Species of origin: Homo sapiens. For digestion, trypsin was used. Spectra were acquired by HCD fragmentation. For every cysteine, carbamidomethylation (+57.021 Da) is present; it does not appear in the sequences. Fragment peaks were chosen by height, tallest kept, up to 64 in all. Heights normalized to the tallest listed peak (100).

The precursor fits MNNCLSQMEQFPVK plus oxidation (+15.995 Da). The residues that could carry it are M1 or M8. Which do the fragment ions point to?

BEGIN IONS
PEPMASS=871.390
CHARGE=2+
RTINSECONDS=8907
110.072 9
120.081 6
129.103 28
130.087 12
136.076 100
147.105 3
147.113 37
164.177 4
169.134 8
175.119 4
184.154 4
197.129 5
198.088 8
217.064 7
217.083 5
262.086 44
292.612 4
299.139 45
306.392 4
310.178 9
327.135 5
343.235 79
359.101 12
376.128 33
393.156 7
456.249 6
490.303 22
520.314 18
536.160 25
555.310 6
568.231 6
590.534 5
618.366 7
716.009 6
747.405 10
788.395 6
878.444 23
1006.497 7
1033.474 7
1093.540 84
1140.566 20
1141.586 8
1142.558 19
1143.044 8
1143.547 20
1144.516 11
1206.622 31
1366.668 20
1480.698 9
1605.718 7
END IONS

M1 carries the modification: M[Oxidation]NNCLSQMEQFPVK. Take b2 at 262.086, b3 at 376.128 and y9 at 1093.540: this evidence fits M1 and not M8.

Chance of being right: 0.99
What each peak is:
ion	m/z
y9	1093.54
y3	343.24
b2	262.09
y1	147.11
b3	376.13
y10	1206.62
y1-18	129.10
b4	536.16
y7	878.44
y4	490.30
y11	1366.67
y1-17	130.09
b3-17	359.10
y6	747.41
y12	1480.70
b2-64	198.09
internal PV-28	169.13
y5	618.37
y8	1006.50
imm F	120.08
internal PV	197.13